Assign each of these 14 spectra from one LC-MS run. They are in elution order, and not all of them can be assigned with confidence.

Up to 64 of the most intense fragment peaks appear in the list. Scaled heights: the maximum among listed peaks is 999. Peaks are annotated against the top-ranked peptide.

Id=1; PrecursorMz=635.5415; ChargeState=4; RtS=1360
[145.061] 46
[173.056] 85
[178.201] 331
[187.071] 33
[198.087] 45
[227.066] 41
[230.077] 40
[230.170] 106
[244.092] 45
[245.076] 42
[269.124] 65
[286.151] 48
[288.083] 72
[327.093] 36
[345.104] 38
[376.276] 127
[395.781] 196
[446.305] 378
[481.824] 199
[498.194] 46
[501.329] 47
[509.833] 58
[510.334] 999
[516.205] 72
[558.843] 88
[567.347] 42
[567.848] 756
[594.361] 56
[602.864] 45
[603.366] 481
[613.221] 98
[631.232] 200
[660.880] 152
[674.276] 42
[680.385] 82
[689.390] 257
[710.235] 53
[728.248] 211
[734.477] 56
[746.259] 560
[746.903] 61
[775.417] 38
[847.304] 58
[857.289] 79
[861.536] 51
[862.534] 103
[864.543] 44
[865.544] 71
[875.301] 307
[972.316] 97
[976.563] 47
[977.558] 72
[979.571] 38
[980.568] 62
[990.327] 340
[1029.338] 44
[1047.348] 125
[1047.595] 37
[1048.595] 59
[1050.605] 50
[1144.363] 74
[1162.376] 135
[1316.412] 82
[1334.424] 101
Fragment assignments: 376.28 y1; 395.78 y3++; 446.31 y4++; 481.82 y5++; 510.33 y6++; 567.85 y7++; 603.37 y8++; 660.88 y9++; 689.39 y10++; 746.90 y11++; 775.42 y12++; 286.15 b2; 516.21 b4; 631.23 b5; 746.26 b6; 875.30 b7; 990.33 b8; 1047.35 b9; 1162.38 b10; 1334.42 b12; 501.33 y6-H2O++; 558.84 y7-H2O++; 594.36 y8-H2O++; 680.39 y10-H2O++; 269.12 b2-NH3; 498.19 b4-H2O; 613.22 b5-H2O; 728.25 b6-H2O; 857.29 b7-H2O; 972.32 b8-H2O; 1029.34 b9-H2O; 1144.36 b10-H2O; 1316.41 b12-H2O; 847.30 a7; 145.06 int DG-CO; 173.06 int DG; 187.07 int DA; 227.07 int DE-H2O; 230.08 int GDG; 244.09 int GDA; 245.08 int DE; 288.08 int DGD; 345.10 int DGDG; 230.17 cleaved tag
First choice: ERDDDDEDGDGDADGATGK[TMT6plex]K[TMT6plex] (secure)
Modifications: a TMT 6/10/11-plex tag on K19 and a TMT 6/10/11-plex tag on K20

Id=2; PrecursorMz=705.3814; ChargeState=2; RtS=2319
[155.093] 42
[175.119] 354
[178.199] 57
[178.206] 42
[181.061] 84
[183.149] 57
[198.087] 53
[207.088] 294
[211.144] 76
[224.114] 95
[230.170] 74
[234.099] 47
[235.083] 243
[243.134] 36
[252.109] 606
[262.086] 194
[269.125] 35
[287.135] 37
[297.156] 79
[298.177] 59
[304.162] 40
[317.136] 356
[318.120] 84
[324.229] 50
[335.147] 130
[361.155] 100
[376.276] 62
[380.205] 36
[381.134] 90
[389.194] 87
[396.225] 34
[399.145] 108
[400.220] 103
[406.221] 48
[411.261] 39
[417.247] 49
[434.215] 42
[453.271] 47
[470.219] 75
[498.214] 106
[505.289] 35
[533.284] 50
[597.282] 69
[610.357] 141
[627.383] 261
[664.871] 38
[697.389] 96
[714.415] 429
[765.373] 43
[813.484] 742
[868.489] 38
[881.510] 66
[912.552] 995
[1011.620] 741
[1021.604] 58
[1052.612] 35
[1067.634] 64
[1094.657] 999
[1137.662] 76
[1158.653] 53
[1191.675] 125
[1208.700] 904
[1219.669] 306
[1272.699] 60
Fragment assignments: 175.12 y1; 304.16 y2; 417.25 y3; 627.38 y5; 714.42 y6; 813.48 y7; 912.55 y8; 1011.62 y9; 1158.65 y10; 1272.70 y11; 252.11 b2; 399.15 b3; 498.21 b4; 597.28 b5; 287.14 y2-NH3; 400.22 y3-NH3; 610.36 y5-NH3; 697.39 y6-NH3; 1094.66 y10-CH4SO; 1208.70 y11-CH4SO; 234.10 b2-H2O; 235.08 b2-NH3; 335.15 b3-CH4SO; 381.13 b3-H2O; 434.22 b4-CH4SO; 533.28 b5-CH4SO; 765.37 b7-H2O; 224.11 a2; 470.22 a4; 183.15 int PI-CO; 211.14 int PI; 243.13 int LE; 262.09 int NM[Oxidation]; 298.18 int SPI; 324.23 int PIL; 361.16 int NM[Oxidation]V; 411.26 int SPIL; 453.27 int PILE
First choice: HNM[Oxidation]VVVSPILER (secure)
Modifications: oxidation on M3

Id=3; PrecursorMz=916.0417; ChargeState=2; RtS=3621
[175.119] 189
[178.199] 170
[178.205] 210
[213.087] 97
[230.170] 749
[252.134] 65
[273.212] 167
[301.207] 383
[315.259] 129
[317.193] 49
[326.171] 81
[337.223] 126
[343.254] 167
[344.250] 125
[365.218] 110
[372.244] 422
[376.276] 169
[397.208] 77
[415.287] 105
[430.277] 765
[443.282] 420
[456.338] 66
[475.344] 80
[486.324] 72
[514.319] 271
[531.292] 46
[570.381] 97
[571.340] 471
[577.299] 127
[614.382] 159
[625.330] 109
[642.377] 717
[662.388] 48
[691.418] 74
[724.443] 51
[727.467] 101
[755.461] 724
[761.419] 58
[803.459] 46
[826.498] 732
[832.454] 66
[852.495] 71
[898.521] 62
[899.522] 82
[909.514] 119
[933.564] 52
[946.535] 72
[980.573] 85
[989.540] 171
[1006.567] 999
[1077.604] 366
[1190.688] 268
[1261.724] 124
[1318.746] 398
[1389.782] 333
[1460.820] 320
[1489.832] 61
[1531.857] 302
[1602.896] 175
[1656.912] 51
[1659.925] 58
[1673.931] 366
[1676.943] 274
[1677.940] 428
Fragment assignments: 376.28 y1; 475.34 y2; 691.42 y4; 343.25 b1; 456.34 b2; 570.38 b3; 898.52 b6; 315.26 a1; 230.17 cleaved tag; 899.52 b6 isotope
First choice: [TMT6plex]-ILNAQELQSEVK[TMT6plex] with an M+1 precursor (favoured)

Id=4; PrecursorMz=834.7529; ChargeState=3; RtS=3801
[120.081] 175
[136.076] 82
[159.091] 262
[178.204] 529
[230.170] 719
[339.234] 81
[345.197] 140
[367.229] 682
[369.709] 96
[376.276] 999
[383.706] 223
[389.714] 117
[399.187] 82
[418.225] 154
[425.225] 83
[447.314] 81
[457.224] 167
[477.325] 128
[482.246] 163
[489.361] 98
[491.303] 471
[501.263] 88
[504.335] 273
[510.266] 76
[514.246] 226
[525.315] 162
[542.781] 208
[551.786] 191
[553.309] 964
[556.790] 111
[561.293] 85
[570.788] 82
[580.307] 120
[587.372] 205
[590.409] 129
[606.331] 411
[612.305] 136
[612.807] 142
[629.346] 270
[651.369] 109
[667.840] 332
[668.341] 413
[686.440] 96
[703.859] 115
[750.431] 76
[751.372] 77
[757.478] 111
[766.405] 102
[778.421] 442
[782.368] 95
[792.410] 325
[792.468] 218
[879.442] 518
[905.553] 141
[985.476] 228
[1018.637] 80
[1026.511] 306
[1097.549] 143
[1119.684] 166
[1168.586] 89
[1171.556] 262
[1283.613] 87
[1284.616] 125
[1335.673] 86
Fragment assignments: 376.28 y1; 491.30 y2; 606.33 y3; 792.41 y4; 879.44 y5; 1026.51 y6; 1097.55 y7; 1168.59 y8; 1283.61 y9; 367.23 b1; 553.31 b2; 778.42 b4; 389.71 b4++; 418.23 b5++; 510.27 b7++; 667.84 b10++; 501.26 b7-H2O++; 551.79 b8-H2O++; 339.23 a1; 525.32 a2; 750.43 a4; 120.08 immonium F; 159.09 immonium W; 230.17 cleaved tag; 668.34 b10++ isotope; 1284.62 y9 isotope
First choice: [TMT6plex]-HWPQGPSTVDAAFSWDDK[TMT6plex] (secure)
Modifications: a TMT 6/10/11-plex tag on the N-terminus and a TMT 6/10/11-plex tag on K18
Specificity: one end was not made by the enzyme

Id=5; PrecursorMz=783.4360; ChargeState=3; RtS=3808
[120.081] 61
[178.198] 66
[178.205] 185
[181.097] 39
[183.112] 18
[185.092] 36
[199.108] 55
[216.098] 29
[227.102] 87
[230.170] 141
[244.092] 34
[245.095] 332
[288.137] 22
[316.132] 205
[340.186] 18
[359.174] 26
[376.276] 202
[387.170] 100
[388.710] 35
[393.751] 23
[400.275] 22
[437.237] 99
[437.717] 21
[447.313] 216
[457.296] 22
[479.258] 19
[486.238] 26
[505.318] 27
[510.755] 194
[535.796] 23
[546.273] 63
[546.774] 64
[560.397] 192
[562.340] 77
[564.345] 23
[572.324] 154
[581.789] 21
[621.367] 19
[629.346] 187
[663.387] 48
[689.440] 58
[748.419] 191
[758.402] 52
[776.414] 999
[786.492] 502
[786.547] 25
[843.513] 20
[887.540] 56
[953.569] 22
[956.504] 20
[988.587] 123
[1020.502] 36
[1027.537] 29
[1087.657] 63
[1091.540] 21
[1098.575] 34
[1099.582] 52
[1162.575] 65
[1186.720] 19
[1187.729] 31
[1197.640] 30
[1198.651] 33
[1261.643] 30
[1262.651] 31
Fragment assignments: 376.28 y1; 447.31 y2; 560.40 y3; 689.44 y4; 786.49 y5; 393.75 y5++; 887.54 y6; 988.59 y7; 1087.66 y8; 1186.72 y9; 400.28 b2; 457.30 b3; 572.32 b4; 629.35 b5; 776.41 b6; 1020.50 b8; 1091.54 b9; 1162.58 b10; 1261.64 b11; 758.40 b6-H2O; 956.50 b8-CH4SO; 1027.54 b9-CH4SO; 1098.58 b10-CH4SO; 1197.64 b11-CH4SO; 748.42 a6; 181.10 int TP-H2O; 199.11 int TP; 227.10 int PE; 245.10 int PM[Oxidation]; 316.13 int PM[Oxidation]A; 340.19 int PEI; 387.17 int PM[Oxidation]AA; 486.24 int PM[Oxidation]AAV; 120.08 immonium F; 230.17 cleaved tag; 1198.65 b11-CH4SO isotope; 1262.65 b11 isotope
First choice: [TMT6plex]-GIGN[Deamidated]GFPM[Oxidation]AAVVTTPEIAK[TMT6plex] (secure)
Modifications: a TMT 6/10/11-plex tag on the N-terminus, deamidation on N4, oxidation on M8 and a TMT 6/10/11-plex tag on K19

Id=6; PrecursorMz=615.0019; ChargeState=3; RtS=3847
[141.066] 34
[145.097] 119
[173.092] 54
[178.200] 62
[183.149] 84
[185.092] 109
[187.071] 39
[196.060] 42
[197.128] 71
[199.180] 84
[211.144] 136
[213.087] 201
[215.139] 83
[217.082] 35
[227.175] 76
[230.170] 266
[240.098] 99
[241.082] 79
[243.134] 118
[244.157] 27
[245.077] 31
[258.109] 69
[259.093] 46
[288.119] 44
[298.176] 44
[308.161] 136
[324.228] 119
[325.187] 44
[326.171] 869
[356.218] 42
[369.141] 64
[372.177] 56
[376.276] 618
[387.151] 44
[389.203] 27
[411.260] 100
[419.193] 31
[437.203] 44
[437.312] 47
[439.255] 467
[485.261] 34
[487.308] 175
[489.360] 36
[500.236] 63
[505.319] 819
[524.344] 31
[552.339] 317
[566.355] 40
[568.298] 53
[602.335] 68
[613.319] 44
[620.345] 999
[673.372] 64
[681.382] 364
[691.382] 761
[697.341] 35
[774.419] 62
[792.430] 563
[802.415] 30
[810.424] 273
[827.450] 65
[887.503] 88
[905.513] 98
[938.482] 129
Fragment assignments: 376.28 y1; 505.32 y2; 620.35 y3; 691.38 y4; 792.43 y5; 905.51 y6; 213.09 b2; 326.17 b3; 439.26 b4; 552.34 b5; 681.38 b6; 810.42 b7; 938.48 b8; 487.31 y2-H2O; 244.16 y2-H2O++; 602.34 y3-H2O; 673.37 y4-H2O; 774.42 y5-H2O; 887.50 y6-H2O; 308.16 b3-H2O; 185.09 a2; 298.18 a3; 411.26 a4; 524.34 a5; 145.10 int TA-CO; 173.09 int TA; 183.15 int PL-CO; 187.07 int AD; 197.13 int LT-H2O; 199.18 int LI-CO; 211.14 int PL; 215.14 int LT; 217.08 int DE-CO; 227.18 int LI; 240.10 int EQ-H2O; 241.08 int EE-H2O; 243.13 int LE; 245.08 int DE; 258.11 int EQ; 259.09 int EE; 288.12 int TAD; 324.23 int PLI; 356.22 int ILE; 369.14 int EEQ-H2O; 372.18 int LEE; 387.15 int EEQ; 437.31 int PLIL; 485.26 int ILEE; 500.24 int LEEQ; 566.36 int PLILE; 230.17 cleaved tag
First choice: DPLILEEQLTADEK[TMT6plex] (secure)
Modifications: a TMT 6/10/11-plex tag on K14

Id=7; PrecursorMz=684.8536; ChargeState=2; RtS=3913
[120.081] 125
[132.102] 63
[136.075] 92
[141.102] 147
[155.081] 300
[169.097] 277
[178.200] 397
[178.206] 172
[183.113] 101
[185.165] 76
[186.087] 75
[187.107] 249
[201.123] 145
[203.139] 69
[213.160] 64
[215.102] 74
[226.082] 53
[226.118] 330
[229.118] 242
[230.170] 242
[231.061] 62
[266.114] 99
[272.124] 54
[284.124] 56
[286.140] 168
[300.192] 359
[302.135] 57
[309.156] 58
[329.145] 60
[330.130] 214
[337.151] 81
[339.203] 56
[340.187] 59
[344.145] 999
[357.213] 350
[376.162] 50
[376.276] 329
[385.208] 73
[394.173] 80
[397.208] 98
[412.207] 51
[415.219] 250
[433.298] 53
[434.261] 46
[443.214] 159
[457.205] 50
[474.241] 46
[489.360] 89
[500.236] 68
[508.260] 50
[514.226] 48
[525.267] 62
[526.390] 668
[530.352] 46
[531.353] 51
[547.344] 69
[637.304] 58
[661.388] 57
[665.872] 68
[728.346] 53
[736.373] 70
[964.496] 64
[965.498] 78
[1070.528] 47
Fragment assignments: 132.10 y1; 203.14 y2; 300.19 y3; 357.21 y4; 229.12 b2; 344.15 b3; 443.21 b4; 728.35 b7; 339.20 y4-H2O; 525.27 y6-NH3; 201.12 a2; 415.22 a4; 226.12 int GPA; 272.12 int GDV; 286.14 int LGD; 329.15 int GDVG; 330.13 int DDV; 385.21 int DVLG
First choice: LDDVLGDVGQGPAL (secure)
Modifications: none

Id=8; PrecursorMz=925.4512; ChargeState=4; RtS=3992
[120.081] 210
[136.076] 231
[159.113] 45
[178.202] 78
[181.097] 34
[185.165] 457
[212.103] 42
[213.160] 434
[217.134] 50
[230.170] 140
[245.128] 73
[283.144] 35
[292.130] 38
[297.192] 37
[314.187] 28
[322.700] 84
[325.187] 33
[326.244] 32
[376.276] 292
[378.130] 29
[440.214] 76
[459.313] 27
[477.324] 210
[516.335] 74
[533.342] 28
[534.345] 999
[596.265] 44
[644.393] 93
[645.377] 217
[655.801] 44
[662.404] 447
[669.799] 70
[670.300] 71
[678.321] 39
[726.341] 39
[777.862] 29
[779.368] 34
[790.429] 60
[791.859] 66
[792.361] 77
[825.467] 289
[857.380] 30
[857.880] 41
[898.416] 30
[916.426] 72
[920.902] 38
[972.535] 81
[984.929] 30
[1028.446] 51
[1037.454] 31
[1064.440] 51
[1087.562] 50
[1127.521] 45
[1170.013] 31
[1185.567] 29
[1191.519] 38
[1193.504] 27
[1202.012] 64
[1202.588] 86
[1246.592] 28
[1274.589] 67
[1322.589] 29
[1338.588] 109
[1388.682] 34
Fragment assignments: 376.28 y1; 477.32 y2; 534.35 y3; 662.40 y4; 825.47 y5; 972.54 y6; 1087.56 y7; 1202.59 y8; 213.16 b2; 326.24 b3; 459.31 y2-H2O; 516.34 y3-H2O; 644.39 y4-H2O; 645.38 y4-NH3; 322.70 y4-H2O++; 1185.57 y8-NH3; 185.17 a2; 212.10 int PGG; 217.13 int FP-CO; 245.13 int FP; 292.13 int YQ; 325.19 int LPGG; 378.13 int DDF; 440.21 int PGGID; 120.08 immonium F; 136.08 immonium Y; 230.17 cleaved tag
First choice: LVLPGGIDTHTHM[Oxidation]QFPFMGSQSVDDFYQGTK[TMT6plex] (uncertain); alternatively LVLPGGIDTHTHMQFPFM[Oxidation]GSQSVDDFYQGTK[TMT6plex] (outside chance); alternatively LVLP[Oxidation]GGIDTHTHMQFPFMGSQSVDDFYQGTK[TMT6plex] (outside chance)

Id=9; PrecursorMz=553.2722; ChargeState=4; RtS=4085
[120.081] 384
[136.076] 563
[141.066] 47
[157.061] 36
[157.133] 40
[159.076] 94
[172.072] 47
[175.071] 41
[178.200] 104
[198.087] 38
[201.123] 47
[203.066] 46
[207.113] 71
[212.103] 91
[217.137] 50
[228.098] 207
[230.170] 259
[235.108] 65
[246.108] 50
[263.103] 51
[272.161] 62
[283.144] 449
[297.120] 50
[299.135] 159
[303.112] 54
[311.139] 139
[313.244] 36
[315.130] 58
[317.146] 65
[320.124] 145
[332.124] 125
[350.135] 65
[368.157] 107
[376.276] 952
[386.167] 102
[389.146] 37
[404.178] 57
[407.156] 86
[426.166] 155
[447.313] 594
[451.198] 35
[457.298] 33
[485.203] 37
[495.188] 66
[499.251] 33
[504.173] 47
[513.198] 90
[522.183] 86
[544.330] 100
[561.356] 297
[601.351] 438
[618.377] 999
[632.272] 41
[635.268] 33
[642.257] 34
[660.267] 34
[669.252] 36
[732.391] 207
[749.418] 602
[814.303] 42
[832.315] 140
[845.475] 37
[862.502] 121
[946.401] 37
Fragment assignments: 376.28 y1; 447.31 y2; 561.36 y3; 618.38 y4; 749.42 y5; 862.50 y6; 311.14 b2; 426.17 b3; 513.20 b4; 660.27 b5; 832.32 b7; 544.33 y3-NH3; 601.35 y4-NH3; 732.39 y5-NH3; 845.48 y6-NH3; 495.19 b4-H2O; 642.26 b5-H2O; 814.30 b7-H2O; 283.14 a2; 485.20 a4; 632.27 a5; 141.07 int SA-H2O; 157.06 int SS-H2O; 159.08 int SA; 172.07 int GN; 175.07 int SS; 201.12 int LS; 203.07 int DS; 207.11 int SF-CO; 228.10 int SSA-H2O; 235.11 int SF; 246.11 int SSA; 263.10 int FD; 272.16 int SAI; 303.11 int MGN; 317.15 int SASA; 320.12 int FGD; 332.12 int FDS-H2O; 350.14 int FDS; 407.16 int DSFG; 120.08 immonium F; 136.08 immonium Y; 230.17 cleaved tag
First choice: YFDSFGDLSSASAIMGNAK[TMT6plex] (secure)
Modifications: a TMT 6/10/11-plex tag on K19

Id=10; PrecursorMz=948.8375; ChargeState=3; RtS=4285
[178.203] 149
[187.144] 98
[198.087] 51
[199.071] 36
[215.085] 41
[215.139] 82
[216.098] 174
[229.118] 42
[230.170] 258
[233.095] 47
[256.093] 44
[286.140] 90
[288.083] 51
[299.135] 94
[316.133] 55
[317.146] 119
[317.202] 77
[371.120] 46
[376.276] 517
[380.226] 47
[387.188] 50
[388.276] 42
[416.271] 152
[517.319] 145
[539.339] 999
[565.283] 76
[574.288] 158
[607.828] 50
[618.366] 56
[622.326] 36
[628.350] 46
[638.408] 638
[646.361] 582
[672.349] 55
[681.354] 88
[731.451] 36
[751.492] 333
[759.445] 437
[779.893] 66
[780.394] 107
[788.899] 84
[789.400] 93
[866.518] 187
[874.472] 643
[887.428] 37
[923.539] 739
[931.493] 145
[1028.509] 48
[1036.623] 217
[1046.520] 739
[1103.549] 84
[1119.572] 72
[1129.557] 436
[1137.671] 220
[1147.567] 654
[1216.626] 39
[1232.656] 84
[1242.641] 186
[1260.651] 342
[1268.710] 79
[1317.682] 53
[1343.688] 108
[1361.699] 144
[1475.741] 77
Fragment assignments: 376.28 y1; 539.34 y2; 638.41 y3; 751.49 y4; 866.52 y5; 923.54 y6; 1036.62 y7; 1137.67 y8; 1268.71 y9; 317.20 b1; 416.27 b2; 517.32 b3; 646.36 b4; 759.45 b5; 874.47 b6; 931.49 b7; 1046.52 b8; 1147.57 b9; 1260.65 b10; 1361.70 b11; 1475.74 b12; 628.35 b4-H2O; 1028.51 b8-H2O; 1129.56 b9-H2O; 1242.64 b10-H2O; 1343.69 b11-H2O; 388.28 a2; 618.37 a4; 731.45 a5; 1119.57 a9; 1232.66 a10; 187.14 int TI-CO; 198.09 int TN-H2O; 215.09 int TM-H2O; 215.14 int TI; 216.10 int TN; 229.12 int LN[Deamidated]; 233.10 int TM; 286.14 int LN[Deamidated]G; 288.08 int N[Deamidated]GD; 299.14 int TNT-H2O; 317.15 int TNT; 387.19 int GDTI; 230.17 cleaved tag
First choice: [TMT6plex]-SVTELN[Deamidated]GDTITNTMTLGDIVYK[TMT6plex] (secure)
Modifications: a TMT 6/10/11-plex tag on the N-terminus, deamidation on N6 and a TMT 6/10/11-plex tag on K22

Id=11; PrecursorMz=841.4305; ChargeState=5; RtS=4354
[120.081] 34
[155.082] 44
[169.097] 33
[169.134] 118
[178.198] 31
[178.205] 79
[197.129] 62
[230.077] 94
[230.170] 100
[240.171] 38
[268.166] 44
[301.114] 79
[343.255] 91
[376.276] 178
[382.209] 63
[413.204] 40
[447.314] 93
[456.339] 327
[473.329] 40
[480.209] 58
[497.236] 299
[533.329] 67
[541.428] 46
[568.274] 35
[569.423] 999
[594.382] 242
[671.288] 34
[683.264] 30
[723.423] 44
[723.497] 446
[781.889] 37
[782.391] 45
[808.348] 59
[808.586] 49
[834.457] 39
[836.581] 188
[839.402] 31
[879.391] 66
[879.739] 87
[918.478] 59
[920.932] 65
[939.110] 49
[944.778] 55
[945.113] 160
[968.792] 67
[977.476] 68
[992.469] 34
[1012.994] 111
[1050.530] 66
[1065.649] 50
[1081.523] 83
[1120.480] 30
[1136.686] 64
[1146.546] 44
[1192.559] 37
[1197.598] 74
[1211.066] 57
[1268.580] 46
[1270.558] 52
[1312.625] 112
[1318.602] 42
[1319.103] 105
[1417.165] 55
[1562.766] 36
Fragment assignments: 376.28 y1; 447.31 y2; 594.38 y3; 723.42 y4; 343.26 b1; 456.34 b2; 569.42 b3; 723.50 b5; 836.58 b6; 1065.65 b8; 1136.69 b9; 834.46 y5-H2O; 1050.53 y7-CH4SO; 1197.60 y8-CH4SO; 1312.63 y9-CH4SO; 1562.77 y11-CH4SO; 541.43 a3; 808.59 a6; 155.08 int PG; 169.10 int AP; 169.13 int PV-CO; 197.13 int PV; 230.08 int ND; 268.17 int IPG; 301.11 int NDA; 382.21 int PGIN; 413.20 int PVTD; 497.24 int PGIND; 568.27 int PGINDA; 671.29 int PVTDEE; 120.08 immonium F; 230.17 cleaved tag
First choice: [TMT6plex]-ILIPGINDAVAPVTDEEHALYDHIDFDM[Oxidation]EEFAK[TMT6plex] with an M+1 precursor (probable)
Modifications: a TMT 6/10/11-plex tag on the N-terminus, oxidation on M28 and a TMT 6/10/11-plex tag on K33

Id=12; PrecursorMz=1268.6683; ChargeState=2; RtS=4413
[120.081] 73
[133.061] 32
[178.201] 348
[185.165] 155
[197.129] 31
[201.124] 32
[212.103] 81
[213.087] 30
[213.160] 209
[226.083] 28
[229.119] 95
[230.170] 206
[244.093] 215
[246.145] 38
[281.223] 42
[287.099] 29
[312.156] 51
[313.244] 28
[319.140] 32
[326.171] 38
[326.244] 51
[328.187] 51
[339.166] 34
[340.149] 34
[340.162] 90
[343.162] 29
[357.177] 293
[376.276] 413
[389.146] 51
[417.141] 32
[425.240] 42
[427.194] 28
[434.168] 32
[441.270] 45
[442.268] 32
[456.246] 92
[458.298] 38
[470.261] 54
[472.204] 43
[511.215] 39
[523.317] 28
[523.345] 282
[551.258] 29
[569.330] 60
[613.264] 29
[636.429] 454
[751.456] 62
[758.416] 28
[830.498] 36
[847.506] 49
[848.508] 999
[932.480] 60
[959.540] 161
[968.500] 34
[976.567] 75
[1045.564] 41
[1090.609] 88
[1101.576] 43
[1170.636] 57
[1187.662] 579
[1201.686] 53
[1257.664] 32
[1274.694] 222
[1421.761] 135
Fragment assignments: 376.28 y1; 523.35 y2; 636.43 y3; 751.46 y4; 848.51 y5; 976.57 y6; 1090.61 y7; 1187.66 y8; 1274.69 y9; 1421.76 y10; 213.16 b2; 326.24 b3; 441.27 b4; 569.33 b5; 968.50 b9; 830.50 y5-H2O; 959.54 y6-NH3; 1170.64 y8-NH3; 1257.66 y9-NH3; 185.17 a2; 201.12 int ID-CO; 212.10 int PN; 213.09 int PD; 229.12 int ID; 244.09 int DQ; 287.10 int DNG; 319.14 int NGF; 326.17 int PDL; 328.19 int VID; 340.16 int PNQ; 343.16 int IDN; 357.18 int IDQ; 427.19 int SPNQ; 434.17 int DNGF; 456.25 int VIDQ; 470.26 int IDQI; 472.20 int DQID; 120.08 immonium F; 230.17 cleaved tag
First choice: LVIDQIDNGFFSPNQPDLFK[TMT6plex] (secure)
Modifications: a TMT 6/10/11-plex tag on K20

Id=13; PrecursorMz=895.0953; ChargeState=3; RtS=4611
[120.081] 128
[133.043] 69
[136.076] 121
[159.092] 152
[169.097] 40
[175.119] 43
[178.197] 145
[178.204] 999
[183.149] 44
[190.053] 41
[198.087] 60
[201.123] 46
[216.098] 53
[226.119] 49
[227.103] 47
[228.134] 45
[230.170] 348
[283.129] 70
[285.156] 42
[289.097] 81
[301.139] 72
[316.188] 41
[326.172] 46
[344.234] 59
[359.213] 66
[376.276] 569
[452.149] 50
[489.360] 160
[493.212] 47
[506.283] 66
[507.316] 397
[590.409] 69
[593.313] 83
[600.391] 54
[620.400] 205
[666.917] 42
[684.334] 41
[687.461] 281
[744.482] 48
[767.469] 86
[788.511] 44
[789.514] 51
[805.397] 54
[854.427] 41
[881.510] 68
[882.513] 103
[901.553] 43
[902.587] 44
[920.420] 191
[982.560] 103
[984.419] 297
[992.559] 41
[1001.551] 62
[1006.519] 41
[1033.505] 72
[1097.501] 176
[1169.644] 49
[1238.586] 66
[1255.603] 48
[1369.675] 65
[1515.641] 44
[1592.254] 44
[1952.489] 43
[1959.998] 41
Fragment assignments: 376.28 y1; 507.32 y2; 620.40 y3; 767.47 y4; 881.51 y5; 982.56 y6; 359.21 b1; 506.28 b2; 593.31 b3; 984.42 b6; 1097.50 b7; 805.40 b5-CH4SO; 920.42 b6-CH4SO; 1033.51 b7-CH4SO; 120.08 immonium F; 133.04 immonium C(cam); 159.09 immonium W; 230.17 cleaved tag; 882.51 y5 isotope
First choice: [TMT6plex]-EFSM[Oxidation]EDIC[Carbamidomethyl]QEWTNFIMK[TMT6plex] with an M+1 precursor (secure)
Modifications: a TMT 6/10/11-plex tag on the N-terminus, oxidation on M4, carbamidomethylation on C8 and a TMT 6/10/11-plex tag on K17

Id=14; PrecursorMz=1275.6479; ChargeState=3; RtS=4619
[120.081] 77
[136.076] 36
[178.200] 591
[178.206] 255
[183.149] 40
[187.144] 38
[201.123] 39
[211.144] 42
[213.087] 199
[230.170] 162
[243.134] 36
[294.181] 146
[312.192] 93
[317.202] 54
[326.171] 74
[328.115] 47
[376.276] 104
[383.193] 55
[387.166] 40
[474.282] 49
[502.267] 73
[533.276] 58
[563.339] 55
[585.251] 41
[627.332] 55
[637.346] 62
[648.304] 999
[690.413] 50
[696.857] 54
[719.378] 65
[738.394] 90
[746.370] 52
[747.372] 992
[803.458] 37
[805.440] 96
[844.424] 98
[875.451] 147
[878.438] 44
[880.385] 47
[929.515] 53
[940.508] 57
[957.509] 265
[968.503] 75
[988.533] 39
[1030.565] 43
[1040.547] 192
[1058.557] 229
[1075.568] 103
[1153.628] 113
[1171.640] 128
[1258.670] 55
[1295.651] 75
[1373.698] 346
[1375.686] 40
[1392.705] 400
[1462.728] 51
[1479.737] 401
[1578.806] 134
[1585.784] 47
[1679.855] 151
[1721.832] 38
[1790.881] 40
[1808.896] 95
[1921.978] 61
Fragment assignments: 474.28 y3; 637.35 y4; 738.39 y5; 875.45 y6; 988.53 y7; 1075.57 y8; 1295.65 y10; 1392.71 y11; 696.86 y11++; 1479.74 y12; 1578.81 y13; 1679.86 y14; 1808.90 y15; 1921.98 y16; 317.20 b1; 533.28 b3; 648.30 b4; 747.37 b5; 844.42 b6; 957.51 b7; 1058.56 b8; 1171.64 b9; 1258.67 b10; 1373.70 b11; 1585.78 b13; 1375.69 y11-NH3; 1790.88 y15-H2O; 1040.55 b8-H2O; 1153.63 b9-H2O; 719.38 a5; 929.52 a7; 1030.57 a8; 183.15 int PL-CO; 201.12 int IS; 211.14 int PL; 213.09 int DP; 243.13 int LE; 294.18 int PLT-H2O; 312.19 int PLT; 326.17 int PDL; 328.12 int DPD; 383.19 int PDLG; 627.33 int PLTISD; 120.08 immonium F; 136.08 immonium Y; 230.17 cleaved tag
First choice: [TMT6plex]-SSEDVPLTISDPDLGFLETVSPGYSIHTYLWR with an M+1 precursor (secure)
Modifications: a TMT 6/10/11-plex tag on the N-terminus

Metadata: The sample was obtained from Mus musculus. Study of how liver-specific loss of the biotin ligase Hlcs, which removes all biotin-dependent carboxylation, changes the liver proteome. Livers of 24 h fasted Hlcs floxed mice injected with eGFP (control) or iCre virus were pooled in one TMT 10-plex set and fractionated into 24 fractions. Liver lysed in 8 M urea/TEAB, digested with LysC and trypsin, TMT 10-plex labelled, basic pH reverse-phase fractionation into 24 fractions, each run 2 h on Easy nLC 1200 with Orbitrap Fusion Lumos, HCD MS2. Recorded for this sample: run type: fraction series; material: liver; genotype: Hlcs floxed; time: 24 h fasted; tmt mix: eGFP-injected control and iCre-injected Hlcs liver knockout; fraction: 5. The proteins had been digested by trypsin. Spectra were recorded on Orbitrap Fusion Lumos using HCD fragmentation.